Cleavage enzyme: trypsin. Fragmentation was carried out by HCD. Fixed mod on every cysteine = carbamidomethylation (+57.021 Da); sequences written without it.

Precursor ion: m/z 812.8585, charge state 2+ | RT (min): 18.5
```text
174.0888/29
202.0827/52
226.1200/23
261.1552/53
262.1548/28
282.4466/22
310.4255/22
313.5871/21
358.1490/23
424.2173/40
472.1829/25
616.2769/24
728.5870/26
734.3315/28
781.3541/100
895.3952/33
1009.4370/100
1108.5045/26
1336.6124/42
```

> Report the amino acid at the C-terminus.
Lysine, K.

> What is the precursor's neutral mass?
In daltons, 1623.702, from (m/z − 1.00728) × 2.

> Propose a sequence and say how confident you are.
1. NSSNNVNNPMEYNK (0.99)

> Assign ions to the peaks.
174.0888 a2, 202.0827 b2, 261.1552 y2, 424.2173 y3, 472.1829 int NPME, 781.3541 y6, 895.3952 y7, 1009.4370 y8, 1108.5045 y9

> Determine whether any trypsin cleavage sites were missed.
Missed sites: 0.

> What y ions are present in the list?
y2, y3, y6, y7, y8 and y9.

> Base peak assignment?
Identity of m/z 781.3541: y6 - the last 6 residues (PMEYNK), charge 1+.

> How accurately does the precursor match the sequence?
A theoretical m/z of 812.8546 puts the error at +4.7 ppm.